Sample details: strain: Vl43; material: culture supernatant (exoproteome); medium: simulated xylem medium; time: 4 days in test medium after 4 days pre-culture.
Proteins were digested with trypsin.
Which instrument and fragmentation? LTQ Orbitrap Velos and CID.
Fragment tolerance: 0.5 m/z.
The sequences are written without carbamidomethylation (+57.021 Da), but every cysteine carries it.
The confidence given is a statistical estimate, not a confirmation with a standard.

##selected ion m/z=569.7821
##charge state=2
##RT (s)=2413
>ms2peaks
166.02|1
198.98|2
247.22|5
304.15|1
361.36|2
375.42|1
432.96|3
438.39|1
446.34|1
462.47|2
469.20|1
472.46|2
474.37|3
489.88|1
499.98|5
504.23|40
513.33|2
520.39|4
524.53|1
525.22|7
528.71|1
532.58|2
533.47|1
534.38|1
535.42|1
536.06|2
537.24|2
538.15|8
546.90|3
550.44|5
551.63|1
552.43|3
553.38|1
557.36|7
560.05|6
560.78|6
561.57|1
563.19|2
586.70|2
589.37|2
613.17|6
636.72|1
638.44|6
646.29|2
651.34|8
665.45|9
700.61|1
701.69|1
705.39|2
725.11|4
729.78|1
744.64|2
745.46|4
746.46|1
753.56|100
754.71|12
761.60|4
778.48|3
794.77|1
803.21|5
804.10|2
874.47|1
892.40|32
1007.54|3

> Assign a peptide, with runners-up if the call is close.
VM[Oxidation]NLDRFDL (very high, 99%)

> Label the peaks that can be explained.
474.37 is b4+ | 504.23 is b8++ | 520.39 is y8++ | 550.44 is y4+ | 551.63 is y4+ iso1 | 560.78 is p-H2O++ | 665.45 is y5+ | 745.46 is b6+ | 746.46 is b6+ iso1 | 778.48 is y6+ | 892.40 is y7+ | 1007.54 is b8+

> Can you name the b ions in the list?
b4, b6 and b8.

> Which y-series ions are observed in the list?
y4, y5, y6, y7 and y8.

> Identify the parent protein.
Peroxidase (BN1723_003697, A0A0G4MAG3), residues 581 to 589; number of other genes with the same peptide: 2.

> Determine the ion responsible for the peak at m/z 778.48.
m/z 778.48 is assigned as y6+, that is, the last 6 residues (LDRFDL), charge 1+.